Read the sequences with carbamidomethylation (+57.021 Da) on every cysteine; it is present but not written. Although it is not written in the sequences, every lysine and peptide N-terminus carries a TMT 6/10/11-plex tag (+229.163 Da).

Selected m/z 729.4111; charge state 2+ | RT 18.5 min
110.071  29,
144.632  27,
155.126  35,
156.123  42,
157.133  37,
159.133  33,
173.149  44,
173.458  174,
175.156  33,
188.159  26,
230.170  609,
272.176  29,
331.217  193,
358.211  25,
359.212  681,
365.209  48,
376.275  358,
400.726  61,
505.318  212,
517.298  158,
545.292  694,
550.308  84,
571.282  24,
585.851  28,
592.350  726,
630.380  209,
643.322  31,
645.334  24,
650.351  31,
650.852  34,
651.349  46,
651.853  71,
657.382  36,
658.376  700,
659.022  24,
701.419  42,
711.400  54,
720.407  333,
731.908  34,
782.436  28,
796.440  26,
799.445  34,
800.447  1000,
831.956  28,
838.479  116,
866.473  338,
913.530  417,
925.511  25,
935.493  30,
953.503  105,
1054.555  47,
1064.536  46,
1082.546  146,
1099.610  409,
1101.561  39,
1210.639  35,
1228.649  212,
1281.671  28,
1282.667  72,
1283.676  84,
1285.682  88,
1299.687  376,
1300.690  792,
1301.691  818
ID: EWIAHSEK
Match probability: 99%
Elemental formula: C61[13C]8H106N14[15N]2O18
Precursor mass error: -0.2 ppm
Intensity explained: 69%
Backbone bonds with an ion: 7 of 7
From protein: Sperm acrosome-associated protein 9 (SPACA9, Q96E40)
Species: Homo sapiens
Precursor neutral mass: 1456.808 Da
What each peak is: y1 (376.28), y2 (505.32), y3 (592.35), y4(2+) (365.21), y5 (800.45), y5(2+) (400.73), y6 (913.53), y7 (1099.61), y7(2+) (550.31), b1 (359.21), b2 (545.29), b3 (658.38), b5 (866.47), b6 (953.50), b7 (1082.55), y5-H2O (782.44), b4-H2O (711.40), b6-H2O (935.49), b7-H2O (1064.54), a1 (331.22), a2 (517.30), a3 (630.38), a5 (838.48), a6 (925.51), a7 (1054.56), precursor-H2O(2+) (720.41), imm(H) (110.07), tag ion (230.17)

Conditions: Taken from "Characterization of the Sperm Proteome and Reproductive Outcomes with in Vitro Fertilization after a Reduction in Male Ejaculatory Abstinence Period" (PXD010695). Source organism: Homo sapiens. The sample: material: sperm from semen; clinical group: normal. Digested with trypsin. The fragmentation method was HCD, and the measurements were made on Orbitrap Fusion.